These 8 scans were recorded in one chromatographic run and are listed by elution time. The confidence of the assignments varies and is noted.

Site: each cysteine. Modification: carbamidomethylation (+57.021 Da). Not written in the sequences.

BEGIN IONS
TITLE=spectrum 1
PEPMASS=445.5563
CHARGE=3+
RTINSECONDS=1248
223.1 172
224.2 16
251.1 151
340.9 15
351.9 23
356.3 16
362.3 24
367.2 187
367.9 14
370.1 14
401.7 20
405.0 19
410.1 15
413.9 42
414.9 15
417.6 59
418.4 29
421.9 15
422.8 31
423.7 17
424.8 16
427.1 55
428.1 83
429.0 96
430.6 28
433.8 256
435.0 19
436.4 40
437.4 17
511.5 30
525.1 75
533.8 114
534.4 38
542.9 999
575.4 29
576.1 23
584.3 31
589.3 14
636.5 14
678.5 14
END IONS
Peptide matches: {"SYYSTPPVHGAR": "90%"}
PTMs: none
Monoisotopic mass: 1333.6415 Da
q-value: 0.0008
What each peak is:
- 542.9: y(10) 2+
- 367.2: y(7) 2+
- 223.1: a(2)
- 251.1: b(2)
- 533.8: y(10)-H2O 2+
- 417.6: y(8) 2+
- 584.3: b(5)-H2O

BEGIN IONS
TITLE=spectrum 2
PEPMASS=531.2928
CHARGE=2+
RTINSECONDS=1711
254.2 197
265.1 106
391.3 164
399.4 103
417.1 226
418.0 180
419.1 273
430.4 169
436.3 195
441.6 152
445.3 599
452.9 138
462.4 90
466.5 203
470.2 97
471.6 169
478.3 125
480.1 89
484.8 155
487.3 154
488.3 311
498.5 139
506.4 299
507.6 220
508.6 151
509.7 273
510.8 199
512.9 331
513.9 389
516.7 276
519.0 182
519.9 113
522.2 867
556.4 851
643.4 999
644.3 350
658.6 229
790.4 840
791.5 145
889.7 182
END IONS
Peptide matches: {"ATVFSPGNLR": "90%"}
PTMs: none
Monoisotopic mass: 1060.5665 Da
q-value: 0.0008
What each peak is:
- 643.4: y(6)
- 522.2: p-H2O 2+
- 556.4: y(5)
- 790.4: y(7)
- 445.3: y(8) 2+
- 644.3: y(6) isotope
- 488.3: b(5)-H2O
- 506.4: b(5)
- 419.1: b(4)
- 254.2: b(3)-H2O
- 889.7: y(8)
- 391.3: a(4)
- 791.5: y(7) isotope

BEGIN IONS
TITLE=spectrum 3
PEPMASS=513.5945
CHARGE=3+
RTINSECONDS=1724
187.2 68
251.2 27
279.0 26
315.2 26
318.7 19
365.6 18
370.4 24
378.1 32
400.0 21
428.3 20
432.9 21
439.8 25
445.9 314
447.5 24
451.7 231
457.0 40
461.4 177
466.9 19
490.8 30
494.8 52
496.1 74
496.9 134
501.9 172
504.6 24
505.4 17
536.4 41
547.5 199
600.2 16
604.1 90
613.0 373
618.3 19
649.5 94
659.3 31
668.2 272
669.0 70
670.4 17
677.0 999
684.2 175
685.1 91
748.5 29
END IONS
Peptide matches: {"GEQMTAGLDGYIKR": "99%"}
PTMs: none
Monoisotopic mass: 1537.7559 Da
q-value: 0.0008
What each peak is:
- 677.0: y(12) 2+
- 613.0: y(11) 2+
- 445.9: y(12)-H2O 3+ or b(4)
- 668.2: y(12)-H2O 2+ or y(12)-NH3 2+
- 451.7: y(12) 3+
- 547.5: y(10) 2+
- 461.4: y(8) 2+
- 496.9: y(9) 2+
- 604.1: y(11)-H2O 2+
- 187.2: b(2)
- 315.2: b(3)
- 432.9: y(7) 2+
- 428.3: b(4)-H2O

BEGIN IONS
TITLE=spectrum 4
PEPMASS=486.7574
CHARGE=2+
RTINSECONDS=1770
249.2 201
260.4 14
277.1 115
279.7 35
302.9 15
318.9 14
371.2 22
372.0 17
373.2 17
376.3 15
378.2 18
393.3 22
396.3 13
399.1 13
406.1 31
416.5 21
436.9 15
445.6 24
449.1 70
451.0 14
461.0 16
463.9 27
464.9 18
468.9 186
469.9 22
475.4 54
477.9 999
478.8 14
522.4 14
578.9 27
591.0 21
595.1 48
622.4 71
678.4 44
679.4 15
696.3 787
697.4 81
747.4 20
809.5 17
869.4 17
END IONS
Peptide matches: {"YLTSDVFK": "99%"}
PTMs: none
Monoisotopic mass: 971.4964 Da
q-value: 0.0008
What each peak is:
- 477.9: p-H2O 2+
- 696.3: y(6)
- 249.2: a(2)
- 277.1: b(2)
- 697.4: y(6) isotope
- 595.1: y(5)
- 678.4: y(6)-H2O
- 393.3: y(3)

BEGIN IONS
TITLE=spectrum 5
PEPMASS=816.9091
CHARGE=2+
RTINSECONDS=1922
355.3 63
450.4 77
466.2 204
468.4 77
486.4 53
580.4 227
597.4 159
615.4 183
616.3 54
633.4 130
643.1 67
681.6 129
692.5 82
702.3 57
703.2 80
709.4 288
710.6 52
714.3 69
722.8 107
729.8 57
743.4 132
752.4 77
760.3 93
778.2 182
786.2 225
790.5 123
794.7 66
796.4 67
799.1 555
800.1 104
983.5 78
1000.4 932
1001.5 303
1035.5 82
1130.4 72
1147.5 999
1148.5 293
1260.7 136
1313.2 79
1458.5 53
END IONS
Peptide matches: {"LGTTLFYQENYQR": "99%"}
PTMs: none
Monoisotopic mass: 1631.7944 Da
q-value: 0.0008
What each peak is:
- 1147.5: y(8)
- 1000.4: y(7)
- 1001.5: y(7) isotope
- 1148.5: y(8) isotope
- 709.4: y(5)
- 580.4: y(4)
- 466.2: y(3)
- 615.4: b(6)-H2O
- 1260.7: y(9)
- 633.4: b(6)
- 681.6: y(10) 2+
- 1035.5: b(9)-H2O
- 983.5: y(7)-NH3
- 468.4: b(5)-H2O
- 796.4: b(7)
- 355.3: b(4)-H2O
- 616.3: b(6)-H2O isotope
- 486.4: b(5)
- 710.6: y(5) isotope

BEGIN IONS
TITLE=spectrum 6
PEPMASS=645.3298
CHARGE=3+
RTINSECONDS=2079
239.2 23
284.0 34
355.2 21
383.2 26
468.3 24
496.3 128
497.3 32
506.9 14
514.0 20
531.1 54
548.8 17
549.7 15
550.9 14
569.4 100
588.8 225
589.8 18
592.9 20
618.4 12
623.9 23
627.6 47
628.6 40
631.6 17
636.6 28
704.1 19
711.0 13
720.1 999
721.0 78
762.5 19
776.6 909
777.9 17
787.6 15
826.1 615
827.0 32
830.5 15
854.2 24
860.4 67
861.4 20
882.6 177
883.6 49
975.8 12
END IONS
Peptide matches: {"GLLVLPDGSSYEGSFAHGK": "60%"}
What each peak is:
- 720.1: y(14) 2+
- 776.6: y(15) 2+
- 826.1: y(16) 2+
- 588.8: y(17) 3+
- 882.6: y(17) 2+
- 496.3: b(5)
- 284.0: b(3)
- 497.3: b(5) isotope
- 383.2: b(4)
- 468.3: a(5)

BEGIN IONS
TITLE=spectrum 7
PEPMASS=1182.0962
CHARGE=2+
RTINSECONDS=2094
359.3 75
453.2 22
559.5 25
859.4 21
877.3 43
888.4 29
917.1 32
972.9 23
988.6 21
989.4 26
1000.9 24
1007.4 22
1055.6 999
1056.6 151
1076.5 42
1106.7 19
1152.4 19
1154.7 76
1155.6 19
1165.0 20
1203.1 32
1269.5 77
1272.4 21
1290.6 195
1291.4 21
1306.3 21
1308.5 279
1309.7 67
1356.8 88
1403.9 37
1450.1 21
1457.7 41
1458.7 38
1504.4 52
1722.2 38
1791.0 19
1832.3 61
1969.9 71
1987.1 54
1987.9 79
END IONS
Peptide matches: {"DLSVVQTYTSDVPVNDASISPR": "90%"}
PTMs: none
Monoisotopic mass: 2362.1652 Da
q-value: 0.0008
What each peak is:
- 1055.6: y(10)
- 1308.5: b(12)
- 1290.6: b(12)-H2O
- 1056.6: y(10) isotope
- 1356.8: y(13)
- 1987.9: b(19)-NH3
- 1269.5: y(12)
- 1154.7: y(11)
- 359.3: y(3)
- 1987.1: b(19)-H2O
- 1076.5: b(10)-H2O
- 1457.7: y(14)
- 1458.7: y(14) isotope
- 888.4: b(8)-H2O
- 989.4: b(9)-H2O
- 559.5: y(5)
- 1007.4: b(9)
- 859.4: y(8)
- 1155.6: y(11) isotope

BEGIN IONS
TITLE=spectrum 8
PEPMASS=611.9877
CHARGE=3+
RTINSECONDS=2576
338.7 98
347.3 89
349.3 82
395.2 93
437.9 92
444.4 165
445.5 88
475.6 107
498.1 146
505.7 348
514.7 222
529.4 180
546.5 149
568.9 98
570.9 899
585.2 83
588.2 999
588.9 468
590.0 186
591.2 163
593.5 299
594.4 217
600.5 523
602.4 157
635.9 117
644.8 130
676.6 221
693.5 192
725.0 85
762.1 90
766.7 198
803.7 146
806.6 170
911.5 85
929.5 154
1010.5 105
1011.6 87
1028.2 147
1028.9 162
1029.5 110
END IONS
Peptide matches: {"IPVEELFTVLM[Oxidation]NEQR": "90%"}
PTMs: oxidation on M11
Monoisotopic mass: 1832.9342 Da
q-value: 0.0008
What each peak is:
- 505.7: b(9)-H2O 2+
- 766.7: b(13) 2+
- 693.5: y(5)
- 529.4: y(4)-NH3
- 806.6: y(6)
- 1028.9: b(9)
- 929.5: b(8)
- 546.5: y(4)
- 347.3: y(5) 2+

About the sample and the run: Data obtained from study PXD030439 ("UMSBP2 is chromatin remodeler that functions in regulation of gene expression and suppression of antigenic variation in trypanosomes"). The origin of the sample is Trypanosoma brucei. The study examines whether the Trypanosoma brucei zinc-finger protein UMSBP2 acts as a chromatin remodeler. Proteins binding UMSBP2 were captured from cell lysate on an affinity column carrying UMSBP2, eluted with high salt, separated by SDS-PAGE, and gel bands were identified by LC-MS/MS. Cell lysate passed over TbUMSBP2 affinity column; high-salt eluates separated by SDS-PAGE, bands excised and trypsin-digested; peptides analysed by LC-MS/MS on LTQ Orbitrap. Sample details: material: cell lysate; treatment: affinity pull-down with TbUMSBP2 bait; extract: high-salt eluate, SDS-PAGE gel band, tryptic digest. Digestion protease: trypsin. Mass spectrometer: LTQ Orbitrap. Fragmentation method: CID. The fragment scans are low resolution (about ±0.5 m/z).